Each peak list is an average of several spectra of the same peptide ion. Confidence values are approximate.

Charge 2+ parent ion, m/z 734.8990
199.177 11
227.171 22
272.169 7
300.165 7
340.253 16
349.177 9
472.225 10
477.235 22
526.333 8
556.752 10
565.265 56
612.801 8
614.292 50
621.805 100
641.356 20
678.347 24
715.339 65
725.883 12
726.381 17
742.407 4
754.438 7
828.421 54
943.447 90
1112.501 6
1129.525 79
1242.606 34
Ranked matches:
#1 LIIWDLTHQSSR [99%]
PTMs: none
Formula: C66H105N19O19
Monoisotopic mass: 1467.7834 Da
Explained intensity: 99%
Bond coverage: 9 of 11
Order taken from the database: S10-R12
Labelled peaks: 349.177 is y_3, 477.235 is y_4, 614.292 is y_5, 715.339 is y_6, 828.421 is y_7, 943.447 is y_8, 472.225 is y_8^2, 1129.525 is y_9, 565.265 is y_9^2, 1242.606 is y_10, 621.805 is y_10^2, 678.347 is y_11^2, 227.171 is b_2, 340.253 is b_3, 526.333 is b_4, 641.356 is b_5, 754.438 is b_6, 1112.501 is y_9-NH3, 556.752 is y_9-NH3^2, 612.801 is y_10-H2O^2, 199.177 is a_2, 725.883 is prec-H2O^2, 726.381 is prec-NH3^2, 272.169 is IW-CO internal, 300.165 is IW internal

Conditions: The sample was sourced from Zea mays. The peptide ions were fragmented by CID.